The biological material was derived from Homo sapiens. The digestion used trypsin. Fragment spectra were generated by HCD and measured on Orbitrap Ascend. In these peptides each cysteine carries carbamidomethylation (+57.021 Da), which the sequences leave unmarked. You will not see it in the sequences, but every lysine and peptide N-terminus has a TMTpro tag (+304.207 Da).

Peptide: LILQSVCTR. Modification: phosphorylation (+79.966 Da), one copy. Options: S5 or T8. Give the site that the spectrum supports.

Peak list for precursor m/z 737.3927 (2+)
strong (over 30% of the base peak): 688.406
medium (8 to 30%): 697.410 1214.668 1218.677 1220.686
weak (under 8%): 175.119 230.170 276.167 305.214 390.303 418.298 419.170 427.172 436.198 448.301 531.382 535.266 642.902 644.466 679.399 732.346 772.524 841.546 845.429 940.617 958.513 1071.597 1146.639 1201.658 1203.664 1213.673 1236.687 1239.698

Site assignment: S5 (LILQS[Phospho]VCTR). Looking at y2 at 276.167, y3 at 436.198 and y4 at 535.266, the match is with S5, not with T8.

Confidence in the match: 0.99
Fragment matches: 175.119 (y1) | 276.167 (y2) | 436.198 (y3) | 535.266 (y4) | 418.298 (b1) | 531.382 (b2) | 644.466 (b3) | 772.524 (b4) | 419.170 (y3-NH3) | 732.346 (y6-H3PO4) | 845.429 (y7-H3PO4) | 958.513 (y8-H3PO4) | 841.546 (b5-H3PO4) | 940.617 (b6-H3PO4) | 390.303 (a1) | 688.406 (precursor-H3PO4^2+) | 305.214 (tag ion)